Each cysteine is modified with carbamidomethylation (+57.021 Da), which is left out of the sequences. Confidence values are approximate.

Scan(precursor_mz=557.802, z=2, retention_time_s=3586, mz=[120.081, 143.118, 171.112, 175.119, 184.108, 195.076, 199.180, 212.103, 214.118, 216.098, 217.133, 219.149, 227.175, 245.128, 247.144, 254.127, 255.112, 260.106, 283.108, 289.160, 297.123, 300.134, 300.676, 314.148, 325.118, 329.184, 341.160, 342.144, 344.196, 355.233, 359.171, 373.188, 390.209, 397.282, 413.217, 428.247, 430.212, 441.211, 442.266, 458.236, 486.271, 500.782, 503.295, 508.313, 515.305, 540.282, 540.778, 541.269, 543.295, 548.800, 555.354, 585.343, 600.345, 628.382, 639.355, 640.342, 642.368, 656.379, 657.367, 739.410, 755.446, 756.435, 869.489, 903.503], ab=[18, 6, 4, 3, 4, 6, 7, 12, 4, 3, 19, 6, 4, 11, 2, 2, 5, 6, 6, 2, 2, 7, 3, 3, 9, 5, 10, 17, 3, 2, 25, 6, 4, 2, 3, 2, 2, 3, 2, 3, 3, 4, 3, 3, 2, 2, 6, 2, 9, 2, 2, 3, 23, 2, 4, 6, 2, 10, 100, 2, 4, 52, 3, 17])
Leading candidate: NPFVGPLTNR
ID confidence: 99%
PTMs: none | Monoisotopic mass: 1113.5931 Da | Protein: Chromaffin granule amine transporter (SLC18A1, P54219) | Organism: Homo sapiens | Measured neutral mass: 1113.589 Da | Residues the ladder does not order: none
Peaks accounted for: imm F (120.081) | y1 (175.119) | a2 (184.108) | b2-NH3 (195.076) | b2 (212.103) | internal TN (216.098) | internal PF-CO (217.133) | internal FV-CO (219.149) | internal PF (245.128) | internal FV (247.144) | y2 (289.160) | y5^2 (300.676) | y6^2 (329.184) | b3-H2O (341.160) | b3-NH3 (342.144) | internal PFV (344.196) | b3 (359.171) | y3 (390.209) | b4-NH3 (441.211) | b4 (458.236) | y4-NH3 (486.271) | y9^2 (500.782) | y4 (503.295) | parent-H2O^2 (548.800) | y5 (600.345) | y6-H2O (639.355) | y6-NH3 (640.342) | y6 (657.367) | y7-NH3 (739.410) | y7 (756.435) | y8 (903.503)

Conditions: The specimen is from Homo sapiens. Method used for fragmentation: HCD.